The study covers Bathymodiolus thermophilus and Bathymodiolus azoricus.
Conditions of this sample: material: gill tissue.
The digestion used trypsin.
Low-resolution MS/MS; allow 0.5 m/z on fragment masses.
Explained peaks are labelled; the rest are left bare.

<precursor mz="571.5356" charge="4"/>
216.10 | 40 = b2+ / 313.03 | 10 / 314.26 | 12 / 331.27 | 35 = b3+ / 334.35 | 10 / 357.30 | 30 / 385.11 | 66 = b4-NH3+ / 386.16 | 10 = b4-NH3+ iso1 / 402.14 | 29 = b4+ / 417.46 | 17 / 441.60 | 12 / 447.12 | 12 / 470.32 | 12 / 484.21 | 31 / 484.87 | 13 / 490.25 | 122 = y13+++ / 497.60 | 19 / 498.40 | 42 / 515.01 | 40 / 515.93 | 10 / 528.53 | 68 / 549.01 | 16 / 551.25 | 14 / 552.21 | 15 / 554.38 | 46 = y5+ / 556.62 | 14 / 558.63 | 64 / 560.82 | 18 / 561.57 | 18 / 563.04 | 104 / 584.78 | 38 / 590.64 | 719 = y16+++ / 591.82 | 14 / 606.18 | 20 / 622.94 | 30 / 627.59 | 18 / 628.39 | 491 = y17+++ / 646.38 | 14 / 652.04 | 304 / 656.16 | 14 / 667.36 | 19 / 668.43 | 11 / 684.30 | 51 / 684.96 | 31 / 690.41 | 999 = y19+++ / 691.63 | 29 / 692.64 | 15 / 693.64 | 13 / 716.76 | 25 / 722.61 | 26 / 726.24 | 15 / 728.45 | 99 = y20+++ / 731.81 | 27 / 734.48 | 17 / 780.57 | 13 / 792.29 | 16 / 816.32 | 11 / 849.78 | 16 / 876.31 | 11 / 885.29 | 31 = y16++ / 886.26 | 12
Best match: TNDAIADDEKNNTTLIHVNGK (prob. 99%)
Precursor error: -0.3 ppm | Intensity explained: 66% | Backbone bonds with an ion: 7 of 20 | Precursor neutral mass: 2282.113 Da